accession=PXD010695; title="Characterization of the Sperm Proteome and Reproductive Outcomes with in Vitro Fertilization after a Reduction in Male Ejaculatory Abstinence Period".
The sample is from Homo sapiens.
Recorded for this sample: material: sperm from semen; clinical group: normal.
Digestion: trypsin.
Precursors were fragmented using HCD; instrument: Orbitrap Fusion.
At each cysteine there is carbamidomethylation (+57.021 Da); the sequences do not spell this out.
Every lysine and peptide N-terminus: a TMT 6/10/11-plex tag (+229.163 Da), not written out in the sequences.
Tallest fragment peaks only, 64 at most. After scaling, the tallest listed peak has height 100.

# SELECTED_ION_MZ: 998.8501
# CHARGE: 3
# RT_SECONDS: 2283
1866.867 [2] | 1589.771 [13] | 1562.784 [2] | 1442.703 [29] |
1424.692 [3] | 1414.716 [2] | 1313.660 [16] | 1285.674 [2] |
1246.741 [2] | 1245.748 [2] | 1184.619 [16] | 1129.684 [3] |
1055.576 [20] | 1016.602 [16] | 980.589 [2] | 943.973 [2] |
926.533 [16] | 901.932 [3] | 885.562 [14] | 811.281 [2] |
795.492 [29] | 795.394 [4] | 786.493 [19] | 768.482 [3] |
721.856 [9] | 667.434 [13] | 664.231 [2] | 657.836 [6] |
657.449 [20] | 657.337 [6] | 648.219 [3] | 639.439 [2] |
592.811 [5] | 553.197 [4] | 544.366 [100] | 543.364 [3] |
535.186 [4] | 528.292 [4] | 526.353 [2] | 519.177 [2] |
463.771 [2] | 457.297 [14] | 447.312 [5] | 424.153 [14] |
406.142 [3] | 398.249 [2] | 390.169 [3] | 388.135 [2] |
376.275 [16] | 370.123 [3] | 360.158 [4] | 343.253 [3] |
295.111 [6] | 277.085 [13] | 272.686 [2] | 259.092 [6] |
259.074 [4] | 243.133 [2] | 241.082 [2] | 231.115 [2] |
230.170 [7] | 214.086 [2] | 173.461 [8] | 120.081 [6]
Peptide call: INPLQMEEEEFM(ox)EIMVEIPAK
Conf.: 0.99
Precursor mass error: +2.6 ppm
Matched intensity: 86%
Backbone bonds with an ion: 18 of 20
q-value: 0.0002
Stretches of unproven order: P3-L4, M12-E13
Assignments:
y1: 376.275
y2: 447.312
y3: 544.366
y3^2+: 272.686
y4: 657.449
y5: 786.493
y6: 885.562
y7: 1016.602
y8: 1129.684
b1: 343.253
b2: 457.297
b4: 667.434
b5: 795.492
b6: 926.533
b7: 1055.576
b8: 1184.619
b9: 1313.660
b10: 1442.703
b11: 1589.771
y4-18: 639.439
y5-18: 768.482
b10-18: 1424.692
a3: 526.353
a9: 1285.674
a10: 1414.716
int(MV): 231.115
int(EE-18): 241.082
int(EI): 243.133
int(M(ox)E-18): 259.074
int(EE): 259.092
int(M(ox)E): 277.085
int(FM(ox)): 295.111
int(MVE): 360.158
int(EEE-18): 370.123
int(EEE): 388.135
int(M(ox)EI): 390.169
int(EFM(ox)-18): 406.142
int(EFM(ox)): 424.153
int(MEEE): 519.177
int(EEFM(ox)): 553.197
immonium F: 120.081
tag ion: 230.170